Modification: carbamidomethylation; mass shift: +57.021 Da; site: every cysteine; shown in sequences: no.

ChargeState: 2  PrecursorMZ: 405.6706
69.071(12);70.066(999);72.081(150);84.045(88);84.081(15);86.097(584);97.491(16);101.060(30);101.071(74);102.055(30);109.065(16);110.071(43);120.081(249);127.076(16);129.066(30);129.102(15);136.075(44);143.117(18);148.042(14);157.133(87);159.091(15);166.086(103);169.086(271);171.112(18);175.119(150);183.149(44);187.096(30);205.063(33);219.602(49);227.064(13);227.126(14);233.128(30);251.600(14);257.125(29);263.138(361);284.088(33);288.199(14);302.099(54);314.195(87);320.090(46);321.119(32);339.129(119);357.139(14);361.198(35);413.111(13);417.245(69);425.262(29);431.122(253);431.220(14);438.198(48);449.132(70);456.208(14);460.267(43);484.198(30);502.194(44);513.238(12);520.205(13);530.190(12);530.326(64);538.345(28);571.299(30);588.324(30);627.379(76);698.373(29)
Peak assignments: {"70.066": "immonium P", "72.081": "immonium V", "84.045": "immonium E-H2O", "102.055": "a1", "120.081": "immonium F", "166.086": "y1", "205.063": "internal GM(+15.99)", "227.064": "b2-H2O", "263.138": "y2", "284.088": "b3-H2O", "302.099": "b3", "320.090": "internal DGM(+15.99)", "431.122": "b4-H2O", "449.132": "b4", "530.190": "b5-H2O"}
Rank 1: EDGM(+15.99)VPF (probable, 95%)
Modifications: oxidation on M4 | Molecular formula: C35H51N7O13S | Error: +0.1 ppm | Intensity explained: 49% | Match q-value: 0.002 | Species: Mus musculus | Neutral mass: 809.327 Da | Specificity: one end was not made by the enzyme | Residues whose order the peaks leave open: E1-G3

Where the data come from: The sample comes from Mus musculus. Anti-Anks3 immunoprecipitation with Protein G magnetic beads; SDS-PAGE, 75 kDa band excised, in-gel reduction, alkylation and trypsin digestion; nanoACQUITY C18 nanoLC, Orbitrap HCD MS/MS, label-free quantitation, triplicate injections. Sample details: strain: Pkd1 flox/flox; Pax8rtTA; TetOCre; material: primary kidney cell culture; extract: anti-Anks3 immunoprecipitate, 75 kDa gel band. Protease used: trypsin. Instrument used: Q Exactive Plus.